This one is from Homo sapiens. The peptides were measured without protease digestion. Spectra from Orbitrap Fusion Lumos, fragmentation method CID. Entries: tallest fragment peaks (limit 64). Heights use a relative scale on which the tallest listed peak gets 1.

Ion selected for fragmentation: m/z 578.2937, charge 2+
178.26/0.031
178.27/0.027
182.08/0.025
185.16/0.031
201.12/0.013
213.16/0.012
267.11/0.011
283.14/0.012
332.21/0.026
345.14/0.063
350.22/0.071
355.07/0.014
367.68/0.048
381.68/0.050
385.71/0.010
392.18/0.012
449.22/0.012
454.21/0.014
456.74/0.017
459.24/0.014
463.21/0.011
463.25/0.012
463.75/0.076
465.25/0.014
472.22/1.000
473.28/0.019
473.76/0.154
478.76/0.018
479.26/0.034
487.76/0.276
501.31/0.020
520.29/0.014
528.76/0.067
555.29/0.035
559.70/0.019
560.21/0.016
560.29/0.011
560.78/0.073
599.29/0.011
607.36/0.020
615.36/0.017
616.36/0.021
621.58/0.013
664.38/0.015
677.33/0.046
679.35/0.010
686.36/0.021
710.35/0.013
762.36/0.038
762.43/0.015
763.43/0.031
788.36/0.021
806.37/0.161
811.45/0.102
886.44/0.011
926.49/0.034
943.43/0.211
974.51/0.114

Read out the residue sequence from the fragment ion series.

A precursor at m/z 578.2937 with charge 2+ means a neutral mass of 1154.573 Da.

With water plus a proton (19.018) as the starting point, the y ladder from the C-terminus reads:
y1 182.08: +163.06 = Y
y2 345.14: +163.06 = Y
y(n) 677.33: +332.19 = an unread stretch
y(n) 806.37: +129.04 = E
y(n) 943.43: +137.06 = H
From the last y ion to the intact peptide (MH+): 212.15 = a gap (could be L/I + V, in either order)

b ladder, starting at 1.007 for a proton, read from the N-terminus:
b2 213.16: +212.15 = a gap (could be L/I + V, in either order)
b3 350.22: +137.06 = H
b4 479.26: +129.04 = E
b5 607.36: +128.10 = K
b6 664.38: +57.02 = G
b7 811.45: +147.07 = F
b8 974.51: +163.06 = Y
From the end of the b ladder to the whole peptide (MH+, less water): 163.06 = Y

From these steps alone: [gap 212.15]HEKGFYY.

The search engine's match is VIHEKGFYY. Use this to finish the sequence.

Gap 212.15 -> VI (212.152)
Peptide mass: 1154.576 Da (calculated).

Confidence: secure, 99%
Assignments: {"182.08": "y1", "345.14": "y2", "677.33": "y5", "806.37": "y6", "943.43": "y7", "472.22": "y7^2+", "528.76": "y8^2+", "213.16": "b2", "350.22": "b3", "479.26": "b4", "607.36": "b5", "664.38": "b6", "811.45": "b7", "974.51": "b8", "487.76": "b8^2+", "788.36": "y6-H2O", "463.21": "y7-H2O^2+", "332.21": "b3-H2O", "478.76": "b8-H2O^2+", "185.16": "a2", "267.11": "internal HE"}
Another precursor seems to contribute: DIYFNPKTR (2+, m/z 577.30): b3 392.18, y4 501.31, y5 615.36, y6 762.43